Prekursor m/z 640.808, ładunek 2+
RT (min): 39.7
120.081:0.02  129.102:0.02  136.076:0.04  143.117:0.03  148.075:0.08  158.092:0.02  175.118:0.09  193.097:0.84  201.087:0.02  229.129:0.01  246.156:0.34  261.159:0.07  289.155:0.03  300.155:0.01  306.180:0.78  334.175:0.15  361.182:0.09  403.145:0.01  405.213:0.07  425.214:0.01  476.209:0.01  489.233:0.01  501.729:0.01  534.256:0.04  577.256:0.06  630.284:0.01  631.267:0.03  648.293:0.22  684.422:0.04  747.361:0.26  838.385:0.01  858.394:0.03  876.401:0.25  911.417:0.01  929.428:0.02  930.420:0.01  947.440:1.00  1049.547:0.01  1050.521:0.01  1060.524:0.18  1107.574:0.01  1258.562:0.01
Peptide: (+57.02)-YLAEVATDDAR, 80%; something unlisted, 20%
Peak annotations: 175.118 = y1, 246.156 = y2, 361.182 = y3, 476.209 = y4, 577.256 = y5, 648.293 = y6, 747.361 = y7, 876.401 = y8, 947.440 = y9, 1060.524 = y10, 334.175 = b2, 405.213 = b3, 534.256 = b4, 158.092 = y1-NH3, 229.129 = y2-NH3, 630.284 = y6-H2O, 631.267 = y6-NH3, 858.394 = y8-H2O, 929.428 = y9-H2O, 930.420 = y9-NH3, 193.097 = a1, 306.180 = a2, 201.087 = int. AE, 300.155 = int. AEV, 403.145 = int. ATDD, 136.076 = Y immonium

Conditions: Sample species: Schistosoma mansoni. Digestion: trypsin. Spectra were acquired on Q Exactive HF.